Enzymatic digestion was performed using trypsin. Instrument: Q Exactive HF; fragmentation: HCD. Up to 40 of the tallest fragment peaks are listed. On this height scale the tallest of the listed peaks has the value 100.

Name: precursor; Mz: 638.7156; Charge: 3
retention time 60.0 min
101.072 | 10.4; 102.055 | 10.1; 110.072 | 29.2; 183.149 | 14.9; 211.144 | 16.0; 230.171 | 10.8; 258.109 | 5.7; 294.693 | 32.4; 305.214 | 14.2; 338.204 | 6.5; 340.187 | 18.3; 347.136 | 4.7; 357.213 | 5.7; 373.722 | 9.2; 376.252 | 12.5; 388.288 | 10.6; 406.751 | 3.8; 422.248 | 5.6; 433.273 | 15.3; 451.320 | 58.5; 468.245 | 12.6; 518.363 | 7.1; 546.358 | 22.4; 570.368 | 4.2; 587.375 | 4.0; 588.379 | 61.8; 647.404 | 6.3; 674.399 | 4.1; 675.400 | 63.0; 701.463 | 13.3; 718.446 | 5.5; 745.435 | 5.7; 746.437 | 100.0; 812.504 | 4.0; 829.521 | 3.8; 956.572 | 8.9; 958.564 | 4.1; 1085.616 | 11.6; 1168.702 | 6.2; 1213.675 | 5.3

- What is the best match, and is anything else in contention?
  [+304.2071]-AGLEAPLEQIHK[+304.2071]
Certainty: 99%

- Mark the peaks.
  101.072 -> imm Q; 102.055 -> imm E; 110.072 -> imm H; 183.149 -> PL-CO internal; 211.144 -> PL internal; 258.109 -> EQ internal; 294.693 -> y2²⁺; 305.214 -> whole tag; 340.187 -> PLE internal; 376.252 -> b1; 406.751 -> y4-NH3²⁺; 433.273 -> b2; 451.320 -> y1; 468.245 -> PLEQ internal; 518.363 -> a3; 546.358 -> b3; 570.368 -> y2-H2O; 588.379 -> y2; 647.404 -> a4; 675.400 -> b4; 701.463 -> y3; 718.446 -> a5; 746.437 -> b5; 829.521 -> y4; 956.572 -> b7; 958.564 -> y5; 1085.616 -> b8; 1168.702 -> y7; 1213.675 -> b9

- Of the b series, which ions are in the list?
  b1, b2, b3, b4, b5, b7, b8 and b9.

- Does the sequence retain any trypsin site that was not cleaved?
  No.